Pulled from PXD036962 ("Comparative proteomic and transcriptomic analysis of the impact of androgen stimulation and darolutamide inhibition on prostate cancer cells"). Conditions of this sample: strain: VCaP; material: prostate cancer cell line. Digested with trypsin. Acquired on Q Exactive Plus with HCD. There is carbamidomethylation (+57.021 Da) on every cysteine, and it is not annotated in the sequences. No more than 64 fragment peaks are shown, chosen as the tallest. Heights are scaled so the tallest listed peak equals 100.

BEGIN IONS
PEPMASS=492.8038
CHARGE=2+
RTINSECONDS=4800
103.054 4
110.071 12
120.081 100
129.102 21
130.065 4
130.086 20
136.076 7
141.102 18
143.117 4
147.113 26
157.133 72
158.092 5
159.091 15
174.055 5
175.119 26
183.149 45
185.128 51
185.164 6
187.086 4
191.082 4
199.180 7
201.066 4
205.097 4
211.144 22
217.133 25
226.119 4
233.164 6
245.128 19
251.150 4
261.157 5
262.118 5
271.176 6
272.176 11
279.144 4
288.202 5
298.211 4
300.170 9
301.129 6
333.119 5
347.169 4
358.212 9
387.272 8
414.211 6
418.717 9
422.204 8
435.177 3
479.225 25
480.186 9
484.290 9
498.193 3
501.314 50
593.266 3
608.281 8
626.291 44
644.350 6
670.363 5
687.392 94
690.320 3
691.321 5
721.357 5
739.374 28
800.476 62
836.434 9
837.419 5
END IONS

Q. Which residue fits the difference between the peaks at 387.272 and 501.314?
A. They sit 114.042 apart, and that matches asparagine (N) (residue mass 114.043).

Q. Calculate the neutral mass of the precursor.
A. 983.593 Da. Working: subtract the proton mass 1.00728 from the m/z, then multiply by 2.

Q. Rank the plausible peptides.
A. ALLWNVLR, probability 99%

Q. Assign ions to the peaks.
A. a2 157.133, y1-17 158.092, W immonium 159.091, y1 175.119, b2 185.128, y2-17 271.176, internal LW-28 272.176, y2 288.202, b3 298.211, internal LW 300.170, internal WN 301.129, y3 387.272, internal LWN 414.211, b4 484.290, y4 501.314, y5-17 670.363, y5 687.392, y6 800.476